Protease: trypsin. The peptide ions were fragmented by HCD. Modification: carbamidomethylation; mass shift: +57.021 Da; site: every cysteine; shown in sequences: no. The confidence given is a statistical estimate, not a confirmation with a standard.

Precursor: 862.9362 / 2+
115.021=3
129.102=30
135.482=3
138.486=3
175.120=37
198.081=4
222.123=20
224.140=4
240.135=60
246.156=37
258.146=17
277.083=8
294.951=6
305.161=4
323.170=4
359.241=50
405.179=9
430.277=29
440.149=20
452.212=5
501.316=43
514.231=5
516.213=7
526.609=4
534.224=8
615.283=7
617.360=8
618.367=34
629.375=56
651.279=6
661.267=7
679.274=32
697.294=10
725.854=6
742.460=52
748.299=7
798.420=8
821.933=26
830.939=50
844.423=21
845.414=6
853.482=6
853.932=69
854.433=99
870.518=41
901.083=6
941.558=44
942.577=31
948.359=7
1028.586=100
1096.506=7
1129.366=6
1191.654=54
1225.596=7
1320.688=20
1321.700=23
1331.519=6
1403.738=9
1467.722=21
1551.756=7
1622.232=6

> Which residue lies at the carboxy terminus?
R = arginine.

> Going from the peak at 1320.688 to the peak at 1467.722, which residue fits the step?
The two peaks differ by 147.034; this matches methionine (M) with oxidation, residue mass 147.035.

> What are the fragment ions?
y10	1028.586
parent-NH3++	854.433
parent-H2O++	853.932
b2-H2O	240.135
y6	629.375
y11	1191.654
y7	742.460
y3	359.241
parent-CH4SO++	830.939
y9	941.558
y5	501.316
y8	870.518
y1	175.120
y2	246.156
b5-H2O	679.274
y4	430.277
y12 M+1	1321.700
y13	1467.722
int. M[+15.9949]EY	440.149
y12	1320.688
b2	258.146
b5	697.294
b3	405.179
y13-CH4SO	1403.738
b4	534.224
y14++	798.420
b4-H2O	516.213
b9	1096.506
y13-NH3++	725.854

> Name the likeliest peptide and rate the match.
EKM[+15.9949]EYSAQLQAALAR
Estimated probability: 0.99

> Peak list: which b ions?
b2, b3, b4, b5 and b9.

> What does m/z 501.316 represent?
m/z 501.316 is labelled y5, which refers to the last 5 residues (AALAR), charge 1+.

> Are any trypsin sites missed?
Missed sites: 1, after K2.

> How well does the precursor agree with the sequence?
The theoretical m/z is 862.9354, which gives an error of +0.9 ppm.